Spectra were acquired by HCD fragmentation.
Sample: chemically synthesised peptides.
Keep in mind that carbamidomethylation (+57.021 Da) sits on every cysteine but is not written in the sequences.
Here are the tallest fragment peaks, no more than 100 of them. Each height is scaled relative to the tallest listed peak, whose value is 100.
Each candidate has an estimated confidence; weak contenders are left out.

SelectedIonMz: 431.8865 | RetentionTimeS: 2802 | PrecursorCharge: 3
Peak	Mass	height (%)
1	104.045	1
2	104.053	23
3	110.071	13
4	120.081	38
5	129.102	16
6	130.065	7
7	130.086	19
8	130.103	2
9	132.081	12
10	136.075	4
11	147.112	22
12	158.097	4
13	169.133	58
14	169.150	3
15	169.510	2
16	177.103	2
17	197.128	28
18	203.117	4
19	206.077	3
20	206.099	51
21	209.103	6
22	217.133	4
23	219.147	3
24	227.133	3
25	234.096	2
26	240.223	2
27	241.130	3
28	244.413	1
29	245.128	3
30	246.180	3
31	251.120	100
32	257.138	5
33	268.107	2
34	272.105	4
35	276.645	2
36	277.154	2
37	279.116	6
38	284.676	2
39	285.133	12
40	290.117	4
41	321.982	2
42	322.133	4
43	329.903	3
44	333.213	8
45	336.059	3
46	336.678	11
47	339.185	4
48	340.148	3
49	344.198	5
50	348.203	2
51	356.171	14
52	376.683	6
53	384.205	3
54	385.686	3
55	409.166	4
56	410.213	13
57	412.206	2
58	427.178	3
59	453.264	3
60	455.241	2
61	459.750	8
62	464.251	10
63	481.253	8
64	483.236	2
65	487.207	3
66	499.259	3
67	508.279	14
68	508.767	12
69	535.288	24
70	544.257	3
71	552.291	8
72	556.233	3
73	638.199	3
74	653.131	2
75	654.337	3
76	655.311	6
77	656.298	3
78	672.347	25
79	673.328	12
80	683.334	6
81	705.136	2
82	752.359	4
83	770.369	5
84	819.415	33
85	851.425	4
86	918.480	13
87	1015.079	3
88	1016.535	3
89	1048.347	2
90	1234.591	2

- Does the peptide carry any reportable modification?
  No modification to report.

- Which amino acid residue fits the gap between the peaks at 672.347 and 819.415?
  The peaks are 147.068 apart, matching phenylalanine (F) with residue mass 147.068.

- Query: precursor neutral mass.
  In daltons, 1292.638, from (m/z − 1.00728) × 3.

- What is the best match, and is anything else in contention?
  MFPVFHAMSVK
How sure: very high, 99%

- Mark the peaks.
    147.112 y1
  246.180 y2
  333.213 y3
  464.251 y4
  535.288 y5
  672.347 y6
  336.678 y6++
  819.415 y7
  410.213 y7++
  918.480 y8
  459.750 y8++
  508.279 y9++
  339.185 y9+++
  279.116 b2
  129.102 y1-H2O
  130.086 y1-NH3
  654.337 y6-H2O
  499.259 y9-H2O++
  251.120 a2
  169.133 int PV-CO
  197.128 int PV
  209.103 int HA
  217.133 int FP-CO
  245.128 int FP
  257.138 int FH-CO
  272.105 int AMS-H2O
  285.133 int FH
  290.117 int AMS
  344.198 int FPV
  356.171 int FHA
  384.205 int VFH
  427.178 int HAMS
  455.241 int VFHA
  481.253 int PVFH
  487.207 int FHAM
  552.291 int PVFHA
  683.334 int PVFHAM
  104.053 imm M
  110.071 imm H
  120.081 imm F